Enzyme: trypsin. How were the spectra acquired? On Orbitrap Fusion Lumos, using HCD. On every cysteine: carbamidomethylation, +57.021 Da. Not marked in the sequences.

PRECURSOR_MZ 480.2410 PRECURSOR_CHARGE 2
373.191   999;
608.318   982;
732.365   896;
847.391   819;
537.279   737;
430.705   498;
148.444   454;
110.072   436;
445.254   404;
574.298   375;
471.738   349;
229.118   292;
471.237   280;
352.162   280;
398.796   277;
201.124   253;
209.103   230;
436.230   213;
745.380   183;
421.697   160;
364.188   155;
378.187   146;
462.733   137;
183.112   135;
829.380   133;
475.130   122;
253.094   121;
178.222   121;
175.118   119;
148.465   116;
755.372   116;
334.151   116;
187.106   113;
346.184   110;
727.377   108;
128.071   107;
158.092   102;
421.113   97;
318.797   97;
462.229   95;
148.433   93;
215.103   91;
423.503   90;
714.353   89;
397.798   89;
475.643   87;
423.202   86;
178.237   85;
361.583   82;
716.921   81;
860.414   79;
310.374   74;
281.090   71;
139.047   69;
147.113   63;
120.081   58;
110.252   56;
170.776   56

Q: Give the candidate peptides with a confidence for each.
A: VDHATGFGR (99%)

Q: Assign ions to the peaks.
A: 110.072 [Imm-H], 120.081 [Imm-F], 158.092 [y(1)-NH3], 175.118 [y(1)], 187.106 [a(2)], 209.103 [int. HA], 215.103 [b(2)], 253.094 [int. DH], 334.151 [b(3)-H2O], 352.162 [b(3)], 364.188 [y(7)-H2O²⁺], 373.191 [y(7)²⁺], 421.697 [y(8)-H2O²⁺], 423.202 [b(4)], 430.705 [y(8)²⁺], 436.230 [y(4)], 471.237 [p-H2O²⁺], 537.279 [y(5)], 608.318 [y(6)], 727.377 [y(7)-H2O], 745.380 [y(7)], 860.414 [y(8)]
Probably mixed in: LDGTEVNGR (2+), giving 229.118 [b(2)], 346.184 [y(3)], 445.254 [y(4)], 574.298 [y(5)], 732.365 [y(7)], 847.391 [y(8)]